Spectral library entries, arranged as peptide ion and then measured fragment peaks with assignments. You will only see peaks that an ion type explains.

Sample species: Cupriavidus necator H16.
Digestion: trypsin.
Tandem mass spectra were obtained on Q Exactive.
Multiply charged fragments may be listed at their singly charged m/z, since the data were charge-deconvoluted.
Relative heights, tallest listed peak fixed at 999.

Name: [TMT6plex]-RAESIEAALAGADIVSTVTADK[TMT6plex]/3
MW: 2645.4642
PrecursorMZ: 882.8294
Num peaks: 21
201.088 44 internal-AE
230.172 209 tag ion
376.278 285 y1
491.305 97 y2
562.342 90 y3
663.390 275 y4
762.459 87 y5
863.506 74 y6
915.511 131 b6
950.539 216 y7
986.551 153 b7
1029.588 50 a8
1049.606 100 y8
1057.589 482 b8
1170.664 60 b9
1241.709 208 b10
1298.730 180 b11
1369.768 82 b12
1484.795 999 b13
1597.878 167 b14
1696.949 53 b15
Confidence: 99%

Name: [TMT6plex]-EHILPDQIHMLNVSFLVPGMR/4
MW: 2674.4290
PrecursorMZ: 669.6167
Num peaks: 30
110.072 453 imm(H)
120.082 641 imm(F)
155.083 101 internal-PG
175.120 273 y1
230.172 288 tag ion
230.622 165 y4²⁺
248.641 72 b2²⁺
341.148 120 internal-PDQ
359.215 143 b1
363.182 113 y3
443.210 250 y4-NH3
460.236 999 y4
496.274 572 b2
559.307 252 y5
581.364 96 a3
609.359 435 b3
672.388 248 y6
722.443 420 b4
819.458 167 y7
906.489 150 y8
934.517 74 b6
1062.583 258 b7
1175.667 344 b8
1284.729 95 a9
1312.730 581 b9
1443.764 228 b10
1556.853 171 b11
1670.896 354 b12
1769.964 137 b13
1838.987 297 b14-H2O
Confidence: 99%